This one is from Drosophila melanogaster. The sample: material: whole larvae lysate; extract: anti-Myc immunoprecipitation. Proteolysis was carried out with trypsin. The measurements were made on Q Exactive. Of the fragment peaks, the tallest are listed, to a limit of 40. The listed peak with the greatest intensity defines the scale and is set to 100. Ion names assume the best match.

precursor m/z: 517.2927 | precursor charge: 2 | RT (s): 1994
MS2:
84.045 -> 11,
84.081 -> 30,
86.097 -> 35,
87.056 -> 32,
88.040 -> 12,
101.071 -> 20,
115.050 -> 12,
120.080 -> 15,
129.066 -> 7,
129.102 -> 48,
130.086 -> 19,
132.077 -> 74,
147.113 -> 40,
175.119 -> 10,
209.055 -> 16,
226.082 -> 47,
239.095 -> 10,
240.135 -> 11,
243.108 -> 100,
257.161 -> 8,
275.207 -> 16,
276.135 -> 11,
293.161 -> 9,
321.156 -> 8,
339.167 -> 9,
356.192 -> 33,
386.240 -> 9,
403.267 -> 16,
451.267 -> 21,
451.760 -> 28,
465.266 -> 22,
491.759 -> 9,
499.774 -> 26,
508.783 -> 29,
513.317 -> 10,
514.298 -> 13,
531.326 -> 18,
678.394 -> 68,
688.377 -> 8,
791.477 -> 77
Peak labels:
  147.113 y1 +K
  275.207 y2 +K
  403.267 y3 +Q
  531.326 y4 +Q
  678.394 y5 +F
  791.477 y6 +L
  243.108 b2 +NQ
  356.192 b3 +L
  129.102 y1-H2O
  130.086 y1-NH3
  386.240 y3-NH3
  513.317 y4-H2O
  514.298 y4-NH3
  451.760 y7-NH3^2+
  226.082 b2-NH3
  339.167 b3-NH3
  87.056 a1
  508.783 parent-NH3^2+
  257.161 int QK
  276.135 int FQ
  84.045 imm Q-NH3
  84.081 imm K-NH3
  86.097 imm L/I
  101.071 imm Q
  120.080 imm F
Candidate peptides:
1. NQLFQQKK (0.99)
Molecular formula: C46H76N14O13; Calculated mass: 1032.5716 Da; Precursor error: -0.8 ppm; Explained intensity: 74%; Backbone bonds with an ion: 6 of 7; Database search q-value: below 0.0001; Measured neutral mass: 1032.571 Da; Residues the ladder does not order: N1-Q2